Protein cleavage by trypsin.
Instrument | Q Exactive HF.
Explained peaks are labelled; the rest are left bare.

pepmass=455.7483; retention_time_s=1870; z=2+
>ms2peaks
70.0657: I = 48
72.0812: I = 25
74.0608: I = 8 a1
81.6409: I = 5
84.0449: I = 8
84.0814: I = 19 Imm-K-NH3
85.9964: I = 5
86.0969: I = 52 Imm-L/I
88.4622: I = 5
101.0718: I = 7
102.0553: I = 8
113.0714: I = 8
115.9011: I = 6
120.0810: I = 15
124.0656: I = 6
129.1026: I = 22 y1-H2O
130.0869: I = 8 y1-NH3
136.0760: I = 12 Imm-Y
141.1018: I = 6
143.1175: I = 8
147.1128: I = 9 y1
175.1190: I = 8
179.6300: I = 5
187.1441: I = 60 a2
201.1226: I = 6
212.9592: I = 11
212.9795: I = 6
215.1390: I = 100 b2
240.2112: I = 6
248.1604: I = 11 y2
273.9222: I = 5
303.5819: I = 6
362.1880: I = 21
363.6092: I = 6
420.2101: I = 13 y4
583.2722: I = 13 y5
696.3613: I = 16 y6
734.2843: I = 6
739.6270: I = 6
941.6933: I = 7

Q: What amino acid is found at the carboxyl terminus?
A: Lysine (K)

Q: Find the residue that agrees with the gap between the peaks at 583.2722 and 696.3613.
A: A difference of 113.0891 is observed; it matches leucine or isoleucine (L/I), residue mass 113.0841.

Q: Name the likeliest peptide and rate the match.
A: TLIYGDTK (prob. 99%)

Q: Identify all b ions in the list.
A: b2.

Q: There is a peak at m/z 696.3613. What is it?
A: The signal at m/z 696.3613 corresponds to y6, namely the last 6 residues (IYGDTK), charge 1+.

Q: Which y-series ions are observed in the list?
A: y1, y2, y4, y5 and y6.